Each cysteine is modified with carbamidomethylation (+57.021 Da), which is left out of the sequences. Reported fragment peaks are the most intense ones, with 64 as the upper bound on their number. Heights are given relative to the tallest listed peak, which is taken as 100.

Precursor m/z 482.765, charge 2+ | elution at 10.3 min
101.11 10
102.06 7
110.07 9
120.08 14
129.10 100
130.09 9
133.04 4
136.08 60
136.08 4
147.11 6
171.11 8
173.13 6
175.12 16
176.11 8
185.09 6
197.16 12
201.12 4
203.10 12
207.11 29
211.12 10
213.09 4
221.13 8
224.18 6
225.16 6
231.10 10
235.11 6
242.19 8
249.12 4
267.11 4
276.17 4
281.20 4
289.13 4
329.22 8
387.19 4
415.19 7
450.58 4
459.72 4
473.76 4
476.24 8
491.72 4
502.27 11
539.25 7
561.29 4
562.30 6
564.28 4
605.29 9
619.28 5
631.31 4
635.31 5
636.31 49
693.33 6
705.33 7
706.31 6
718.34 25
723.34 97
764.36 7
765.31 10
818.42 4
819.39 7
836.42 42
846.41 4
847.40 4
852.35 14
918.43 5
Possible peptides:
1. KLSPSYNR [very strong, 99%]
Modifications: none; Bond coverage: 5 of 7; Source protein: Endoplasmic reticulum resident protein 44-like (LOC116306711, A0A6P8IZQ9); Residues: 415-422; Observed mass: 963.515 Da; Order taken from the database: S5-N7
Assigned peaks:
101.11 10 a1
102.06 7 ?
110.07 9 ?
120.08 14 ?
129.10 100 ?
130.09 9 ?
133.04 4 ?
136.08 60 imm Y
136.08 4 ?
147.11 6 ?
171.11 8 ?
173.13 6 internal LS-28
175.12 16 y1
176.11 8 ?
185.09 6 internal SP
197.16 12 ?
201.12 4 internal LS
203.10 12 ?
207.11 29 ?
211.12 10 ?
213.09 4 ?
221.13 8 ?
224.18 6 b2-18
225.16 6 b2-17
231.10 10 ?
235.11 6 ?
242.19 8 b2
249.12 4 ?
267.11 4 ?
276.17 4 ?
281.20 4 ?
289.13 4 ?
329.22 8 b3
387.19 4 b7-17(2+)
415.19 7 ?
450.58 4 ?
459.72 4 ?
473.76 4 precursor-18(2+)
476.24 8 ?
491.72 4 ?
502.27 11 ?
539.25 7 y4
561.29 4 ?
562.30 6 ?
564.28 4 ?
605.29 9 ?
619.28 5 y5-17
631.31 4 ?
635.31 5 ?
636.31 49 y5
693.33 6 ?
705.33 7 y6-18
706.31 6 y6-17
718.34 25 ?
723.34 97 y6
764.36 7 ?
765.31 10 ?
818.42 4 y7-18
819.39 7 y7-17
836.42 42 y7
846.41 4 ?
847.40 4 ?
852.35 14 ?
918.43 5 ?

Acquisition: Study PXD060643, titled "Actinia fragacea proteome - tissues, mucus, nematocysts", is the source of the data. Derived from Actinia fragacea. Conditions of this sample: material: nematocysts; extract: SDT buffer protein extract, trypsin digest. Protein cleavage by trypsin. The mass spectrometer was Q Exactive HF.